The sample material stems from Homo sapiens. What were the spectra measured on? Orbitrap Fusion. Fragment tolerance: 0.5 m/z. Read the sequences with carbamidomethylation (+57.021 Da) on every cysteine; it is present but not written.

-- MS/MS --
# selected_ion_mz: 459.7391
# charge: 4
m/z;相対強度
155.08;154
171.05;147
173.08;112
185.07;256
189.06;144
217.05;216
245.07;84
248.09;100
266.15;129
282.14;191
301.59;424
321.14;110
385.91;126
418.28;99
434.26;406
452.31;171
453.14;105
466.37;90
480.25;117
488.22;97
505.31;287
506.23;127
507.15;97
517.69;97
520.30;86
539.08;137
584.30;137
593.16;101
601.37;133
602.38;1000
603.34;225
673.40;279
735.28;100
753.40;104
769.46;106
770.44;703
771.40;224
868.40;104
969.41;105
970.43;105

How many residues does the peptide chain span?
Residue count: 17.

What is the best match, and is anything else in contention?
TDEK[Label:13C(6)15N(2)]VDESGPPAPSK[Label:13C(6)15N(2)]PR[Label:13C(6)15N(4)], probability 99%

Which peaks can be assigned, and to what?
185.07 -> y(1); 282.14 -> y(2); 418.28 -> y(3); 505.31 -> y(4); 602.38 -> y(5); 301.59 -> y(5)^2; 673.40 -> y(6); 770.44 -> y(7); 385.91 -> y(7)^2; 434.26 -> y(8)^2; 452.31 -> y(13)^3; 868.40 -> y(16)^2; 217.05 -> b(2); 969.41 -> b(9); 584.30 -> y(5)-H2O; 753.40 -> y(7)-NH3; 189.06 -> a(2); 603.34 -> y(5) iso1; 771.40 -> y(7) iso1

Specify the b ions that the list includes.
b2 and b9.